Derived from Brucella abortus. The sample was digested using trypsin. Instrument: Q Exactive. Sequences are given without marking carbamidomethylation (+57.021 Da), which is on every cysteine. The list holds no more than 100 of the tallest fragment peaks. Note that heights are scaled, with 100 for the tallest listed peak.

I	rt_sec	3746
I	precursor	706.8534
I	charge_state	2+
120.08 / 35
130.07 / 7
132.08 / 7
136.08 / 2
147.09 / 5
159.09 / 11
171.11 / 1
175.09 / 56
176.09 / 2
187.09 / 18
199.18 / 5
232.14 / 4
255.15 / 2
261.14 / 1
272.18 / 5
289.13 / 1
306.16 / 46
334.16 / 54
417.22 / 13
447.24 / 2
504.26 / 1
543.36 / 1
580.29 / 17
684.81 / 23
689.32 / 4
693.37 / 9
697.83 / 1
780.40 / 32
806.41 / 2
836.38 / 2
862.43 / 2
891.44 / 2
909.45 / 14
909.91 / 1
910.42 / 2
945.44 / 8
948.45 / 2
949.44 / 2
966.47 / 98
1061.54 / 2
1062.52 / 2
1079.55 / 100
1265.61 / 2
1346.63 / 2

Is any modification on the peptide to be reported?
No modification to report.

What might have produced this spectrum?
FWLGESLYGQGR
Confidence in the match: high, 99%

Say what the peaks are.
- y2, 232.14
- y4, 417.22
- y5, 580.29
- y6, 693.37
- y7, 780.40
- y8, 909.45
- y9, 966.47
- y10, 1079.55
- y11, 1265.61
- b2, 334.16
- b3, 447.24
- b4, 504.26
- y8-H2O, 891.44
- y9-H2O, 948.45
- y9-NH3, 949.44
- y10-H2O, 1061.54
- y10-NH3, 1062.52
- a2, 306.16
- int LG, 171.11
- imm F, 120.08
- imm Y, 136.08
- imm W, 159.09

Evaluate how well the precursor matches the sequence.
Taking 706.8515 as the calculated m/z, the error equals +2.7 ppm.